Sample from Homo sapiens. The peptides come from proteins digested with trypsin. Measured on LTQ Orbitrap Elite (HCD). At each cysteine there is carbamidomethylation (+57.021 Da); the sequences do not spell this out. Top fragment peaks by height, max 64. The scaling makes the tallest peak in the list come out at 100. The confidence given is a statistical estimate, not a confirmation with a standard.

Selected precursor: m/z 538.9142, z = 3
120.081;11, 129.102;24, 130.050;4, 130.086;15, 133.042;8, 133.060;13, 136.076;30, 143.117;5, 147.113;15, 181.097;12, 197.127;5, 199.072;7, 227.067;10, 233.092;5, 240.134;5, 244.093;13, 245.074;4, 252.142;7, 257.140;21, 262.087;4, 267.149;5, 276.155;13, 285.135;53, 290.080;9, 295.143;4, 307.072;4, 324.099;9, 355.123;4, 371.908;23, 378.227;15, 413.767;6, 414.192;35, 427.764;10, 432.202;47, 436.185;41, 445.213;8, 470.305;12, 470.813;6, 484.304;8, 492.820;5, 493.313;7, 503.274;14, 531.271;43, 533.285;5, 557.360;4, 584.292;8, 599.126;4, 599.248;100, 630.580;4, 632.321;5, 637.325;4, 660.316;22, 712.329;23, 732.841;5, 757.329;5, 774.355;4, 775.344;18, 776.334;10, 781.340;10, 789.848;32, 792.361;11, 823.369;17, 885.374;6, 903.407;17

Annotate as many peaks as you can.
- y(1), 147.113
- y(2), 276.155
- y(3), 436.185
- y(4), 599.248
- y(5), 712.329
- b(2), 285.135
- b(3), 432.202
- b(4), 531.271
- b(5), 660.316
- b(6), 775.344
- b(7), 903.407
- y(1)-H2O, 129.102
- y(1)-NH3, 130.086
- y(6)-NH3, 823.369
- b(3)-H2O, 414.192
- b(6)-H2O, 757.329
- a(2), 257.140
- a(4), 503.274
- a(5), 632.321
- int. ED-H2O, 227.067
- int. DQ, 244.093
- int. ED, 245.074
- int. CE-CO, 262.087
- int. FF-CO, 267.149
- int. CE, 290.080
- int. FF, 295.143
- int. YC, 324.099
- Imm-F, 120.081
- Imm-C(cam), 133.042
- Imm-Y, 136.076

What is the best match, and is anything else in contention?
1) HFFVEDQIYCEK | very high

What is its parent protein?
PDZ and LIM domain protein 1 (PDLIM1, O00151), residues 298 to 309.

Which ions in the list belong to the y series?
y1, y2, y3, y4 and y5.